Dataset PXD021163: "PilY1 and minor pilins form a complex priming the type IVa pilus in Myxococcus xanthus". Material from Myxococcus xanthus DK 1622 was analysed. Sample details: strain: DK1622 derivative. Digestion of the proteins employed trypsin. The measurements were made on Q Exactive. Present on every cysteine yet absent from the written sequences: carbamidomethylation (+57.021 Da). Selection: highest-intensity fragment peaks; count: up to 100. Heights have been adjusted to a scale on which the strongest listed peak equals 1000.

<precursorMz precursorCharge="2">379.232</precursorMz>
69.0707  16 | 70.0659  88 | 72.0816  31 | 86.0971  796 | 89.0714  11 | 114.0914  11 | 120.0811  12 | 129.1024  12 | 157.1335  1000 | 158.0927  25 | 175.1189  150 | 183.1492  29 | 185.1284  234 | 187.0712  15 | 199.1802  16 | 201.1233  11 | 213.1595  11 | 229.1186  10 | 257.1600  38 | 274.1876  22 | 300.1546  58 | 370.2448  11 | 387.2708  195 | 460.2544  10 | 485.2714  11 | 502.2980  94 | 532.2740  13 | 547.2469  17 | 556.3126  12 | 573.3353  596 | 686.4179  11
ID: AIADLVR
Confidence in the match: 0.99
Could also be: -
Mods: none | Chemical formula: C33H60N10O10 | Monoisotopic mass: 756.4494 Da | Matched intensity: 93% | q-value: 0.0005 | From protein: UTP--glucose-1-phosphate uridylyltransferase (galU, Q1DCE1) | Species: Myxococcus xanthus | Observed mass: 756.449 Da
Fragment annotation:
  72.0816 imm V
  86.0971 imm L/I
  157.1335 a2
  158.0927 y1-NH3
  175.1189 y1
  185.1284 b2
  187.0712 AD internal
  201.1233 DL-CO internal
  213.1595 LV internal
  229.1186 DL internal
  257.1600 y2-NH3
  274.1876 y2
  300.1546 IAD internal
  370.2448 y3-NH3
  387.2708 y3
  485.2714 y4-NH3
  502.2980 y4
  556.3126 y5-NH3
  573.3353 y5
  686.4179 y6